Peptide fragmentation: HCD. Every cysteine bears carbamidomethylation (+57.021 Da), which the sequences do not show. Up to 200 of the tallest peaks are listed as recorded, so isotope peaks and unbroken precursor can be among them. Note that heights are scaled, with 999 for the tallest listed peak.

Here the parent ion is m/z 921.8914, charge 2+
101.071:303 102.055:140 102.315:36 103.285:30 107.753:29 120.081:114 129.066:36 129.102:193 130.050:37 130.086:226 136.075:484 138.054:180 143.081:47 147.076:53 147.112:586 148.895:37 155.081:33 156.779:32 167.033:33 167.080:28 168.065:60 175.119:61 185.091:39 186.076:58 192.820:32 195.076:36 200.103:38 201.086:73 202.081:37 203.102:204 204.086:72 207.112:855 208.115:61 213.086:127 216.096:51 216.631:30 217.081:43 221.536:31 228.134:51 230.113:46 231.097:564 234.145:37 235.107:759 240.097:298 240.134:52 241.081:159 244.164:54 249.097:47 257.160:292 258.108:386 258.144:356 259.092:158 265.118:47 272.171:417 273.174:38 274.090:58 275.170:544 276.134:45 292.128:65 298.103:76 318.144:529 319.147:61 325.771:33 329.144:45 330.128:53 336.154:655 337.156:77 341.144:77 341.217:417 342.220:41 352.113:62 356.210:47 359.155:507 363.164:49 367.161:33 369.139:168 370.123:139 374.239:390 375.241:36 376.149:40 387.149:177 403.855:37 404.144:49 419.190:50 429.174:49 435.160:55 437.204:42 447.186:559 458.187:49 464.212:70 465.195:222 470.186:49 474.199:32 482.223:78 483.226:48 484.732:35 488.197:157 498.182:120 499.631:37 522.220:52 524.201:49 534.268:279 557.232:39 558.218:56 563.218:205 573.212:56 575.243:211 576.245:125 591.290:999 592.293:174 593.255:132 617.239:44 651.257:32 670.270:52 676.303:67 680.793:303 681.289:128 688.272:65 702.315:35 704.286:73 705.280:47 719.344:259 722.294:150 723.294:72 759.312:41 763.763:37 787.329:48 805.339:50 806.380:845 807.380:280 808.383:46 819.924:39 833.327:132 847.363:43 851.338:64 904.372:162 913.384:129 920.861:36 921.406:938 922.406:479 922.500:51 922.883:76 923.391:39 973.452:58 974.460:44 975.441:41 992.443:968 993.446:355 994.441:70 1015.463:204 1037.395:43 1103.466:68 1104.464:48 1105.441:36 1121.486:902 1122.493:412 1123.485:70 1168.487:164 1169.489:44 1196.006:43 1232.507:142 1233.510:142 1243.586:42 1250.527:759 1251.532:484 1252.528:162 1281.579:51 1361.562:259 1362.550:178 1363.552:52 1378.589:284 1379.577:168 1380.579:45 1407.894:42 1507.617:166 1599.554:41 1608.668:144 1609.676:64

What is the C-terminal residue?
K (lysine).

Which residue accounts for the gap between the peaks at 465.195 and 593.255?
The peaks are 128.060 apart, matching glutamine (Q) with residue mass 128.059.

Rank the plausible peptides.
1) AYTEQEEADSQGCVQK (almost certain)

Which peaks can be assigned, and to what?
591.290 → y5
992.443 → y9
1121.486 → y10
207.112 → a2
806.380 → y7
1250.527 → y11
235.107 → b2
336.154 → b3
147.112 → y1
231.097 → int. TE
447.186 → b4-H2O
275.170 → y2
318.144 → b3-H2O
359.155 → int. TEQ
1251.532 → y11 13C
136.075 → imm Y
1122.493 → y10 13C
374.239 → y3
258.108 → int. EQ
258.144 → y2-NH3
993.446 → y9 13C
101.071 → imm Q
680.793 → y12-H2O++
240.097 → int. EQ-H2O
257.160 → y2-H2O
1378.589 → y12
807.380 → y7 13C
534.268 → y4
719.344 → y6
1361.562 → y12-NH3
130.086 → y1-NH3
465.195 → b4
575.243 → b5-H2O
203.102 → int. TE-CO
129.102 → y1-H2O
387.149 → int. EQE
592.293 → y5 13C
369.139 → int. EQE-H2O
1507.617 → y13
904.372 → b8-H2O
1252.528 → y11 13C2
241.081 → int. EE-H2O
259.092 → int. EE
488.197 → int. TEQE
722.294 → b6
1608.668 → y14
1233.510 → y11-NH3
1232.507 → y11-H2O
102.055 → imm E
833.327 → b7-H2O
593.255 → b5
913.384 → p-NH3++
681.289 → y12-H2O++ 13C
213.086 → int. TE-H2O
576.245 → b5-H2O 13C
337.156 → b3 13C
341.144 → int. TEQ-H2O
201.086 → int. EA
704.286 → b6-H2O
723.294 → b6 13C
994.441 → y9 13C2
1103.466 → y10-H2O
1609.676 → y14 13C
851.338 → b7
319.147 → b3-H2O 13C
208.115 → a2 13C
330.128 → int. EEA
522.220 → int. YTEQ
228.134 → int. VQ
216.096 → int. SQ
458.187 → int. QEEA
1104.464 → y10-H2O 13C
265.118 → int. YT
808.383 → y7 13C2
230.113 → int. EQ-CO
1037.395 → b9
437.204 → a4
375.241 → y3 13C
702.315 → y6-NH3

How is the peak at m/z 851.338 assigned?
The signal at m/z 851.338 corresponds to b7, namely the first 7 residues (AYTEQEE), charge 1+.